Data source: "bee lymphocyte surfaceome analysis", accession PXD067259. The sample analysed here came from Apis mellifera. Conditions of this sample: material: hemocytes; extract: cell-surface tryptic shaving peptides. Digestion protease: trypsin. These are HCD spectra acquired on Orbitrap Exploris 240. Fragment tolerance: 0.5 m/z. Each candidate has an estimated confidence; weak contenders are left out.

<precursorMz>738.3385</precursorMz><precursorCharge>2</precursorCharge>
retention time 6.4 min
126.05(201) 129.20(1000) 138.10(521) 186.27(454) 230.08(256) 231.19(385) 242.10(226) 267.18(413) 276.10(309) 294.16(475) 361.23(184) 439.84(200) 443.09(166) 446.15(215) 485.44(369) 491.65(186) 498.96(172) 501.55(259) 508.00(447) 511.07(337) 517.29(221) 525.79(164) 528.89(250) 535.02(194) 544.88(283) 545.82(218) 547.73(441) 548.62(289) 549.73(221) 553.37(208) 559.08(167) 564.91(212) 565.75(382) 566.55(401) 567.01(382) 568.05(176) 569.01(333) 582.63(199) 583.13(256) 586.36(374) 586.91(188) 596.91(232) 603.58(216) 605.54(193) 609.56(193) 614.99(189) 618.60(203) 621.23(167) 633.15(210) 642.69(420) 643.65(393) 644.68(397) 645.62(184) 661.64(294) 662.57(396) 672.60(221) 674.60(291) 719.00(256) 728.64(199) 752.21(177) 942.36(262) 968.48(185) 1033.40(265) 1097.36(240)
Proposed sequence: IKHEEDTDVDM(+15.99)K
Probability correct: 90%
Runners-up: none
Modifications: oxidation on M11
Monoisotopic mass: 1474.6610 Da
Backbone bonds with an ion: 4 of 11
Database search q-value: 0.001
Protein: Heterogeneous nuclear ribonucleoprotein U-like protein 1 (408497, A0A7M7R5A5)
Location: 424-435
Order not shown by the fragments: I1-K2, E4-D6, T7-D10, M11-K12
Peak annotations:
ion	m/z
y2 +M(+15.99)K	294.16
y9	1097.36
b2 +IK	242.10
b6	752.21
y2-H2O	276.10
y4 or b4	508.00